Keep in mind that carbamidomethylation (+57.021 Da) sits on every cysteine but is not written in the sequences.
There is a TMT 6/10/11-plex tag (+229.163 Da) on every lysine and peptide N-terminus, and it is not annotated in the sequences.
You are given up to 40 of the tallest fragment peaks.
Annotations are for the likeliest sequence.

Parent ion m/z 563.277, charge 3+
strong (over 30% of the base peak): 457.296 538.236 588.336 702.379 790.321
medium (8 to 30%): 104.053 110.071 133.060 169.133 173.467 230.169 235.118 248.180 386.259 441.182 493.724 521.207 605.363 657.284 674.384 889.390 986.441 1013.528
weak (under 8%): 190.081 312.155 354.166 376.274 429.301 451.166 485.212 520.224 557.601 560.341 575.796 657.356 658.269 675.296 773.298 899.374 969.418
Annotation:
133.060	y1
190.081	y2
441.182	y5
538.236	y6
675.296	y7
790.321	y8
889.390	y9
986.441	y10
493.724	y10^2
386.259	b2
457.296	b3
588.336	b4
702.379	b5
1013.528	b8
575.796	b9^2
521.207	y6-NH3
658.269	y7-NH3
773.298	y8-NH3
969.418	y10-NH3
485.212	y10-NH3^2
429.301	a3
560.341	a4
674.384	a5
557.601	precursor-NH3^3
235.118	internal-HP
312.155	internal-PVD
104.053	imm(M)
110.071	imm(H)
230.169	intact tag
Call: GVAMNPVDHPHGGGN (prob. 99%)
Modifications: only the fixed ones
Chemical formula: C68[13C]4H111N22[15N]O22S
Calculated monoisotopic mass: 1686.8099 Da
Intensity explained: 85%
Cleavages seen: 11 of 14
Source protein: 60S ribosomal protein L2-like protein (CTHT_0023090, G0S4P8)
Location: 201-215
Observed mass: 1686.809 Da
Termini: one end was not made by the enzyme
Residues whose order the peaks leave open: G1-V2, H11-G13

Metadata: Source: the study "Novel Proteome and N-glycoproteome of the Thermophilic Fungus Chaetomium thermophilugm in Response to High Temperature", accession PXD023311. Derived from Thermochaetoides thermophila. Recorded for this sample: strain: CGMCC 3.17990; material: mycelium; medium: CCM medium; time: 3 days growth; temperature: 30, 50 and 55 °C mixed in one TMT set; fraction: 11. Digest: trypsin. Which instrument and fragmentation? Q Exactive Plus and HCD.